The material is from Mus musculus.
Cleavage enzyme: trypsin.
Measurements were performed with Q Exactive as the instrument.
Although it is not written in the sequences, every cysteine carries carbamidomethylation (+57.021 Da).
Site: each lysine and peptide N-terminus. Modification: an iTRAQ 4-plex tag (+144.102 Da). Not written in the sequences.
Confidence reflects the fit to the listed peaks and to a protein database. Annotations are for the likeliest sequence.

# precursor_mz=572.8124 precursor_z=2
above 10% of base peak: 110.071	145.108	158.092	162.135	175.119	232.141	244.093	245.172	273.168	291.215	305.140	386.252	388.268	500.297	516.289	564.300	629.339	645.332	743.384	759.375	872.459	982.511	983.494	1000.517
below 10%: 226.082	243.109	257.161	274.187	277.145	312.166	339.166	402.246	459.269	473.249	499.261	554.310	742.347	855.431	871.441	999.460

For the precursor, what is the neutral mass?
1143.610 Da, the result of (m/z minus 1.00728) times 2.

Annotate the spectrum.
145.108: whole tag | 158.092: y1-NH3 | 175.119: y1 | 226.082: internal NE-H2O | 243.109: internal NQ | 244.093: internal NE | 245.172: a1 | 257.161: y2-NH3 | 273.168: b1 | 274.187: y2 | 386.252: b2 | 402.246: y3 | 499.261: y4-NH3 | 500.297: b3 | 516.289: y4 | 564.300: p-NH3^2+ | 629.339: b4 | 645.332: y5 | 742.347: y6-NH3 | 743.384: b5 | 759.375: y6 | 855.431: y7-NH3 | 871.441: b6 | 872.459: y7

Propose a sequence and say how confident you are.
QLNENQVR, probability 99%

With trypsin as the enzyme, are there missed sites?
No site was missed.

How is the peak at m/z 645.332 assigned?
m/z 645.332: y5, the last 5 residues (ENQVR), charge 1+.

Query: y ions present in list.
y1, y2, y3, y4, y5, y6 and y7.

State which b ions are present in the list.
b1, b2, b3, b4, b5 and b6.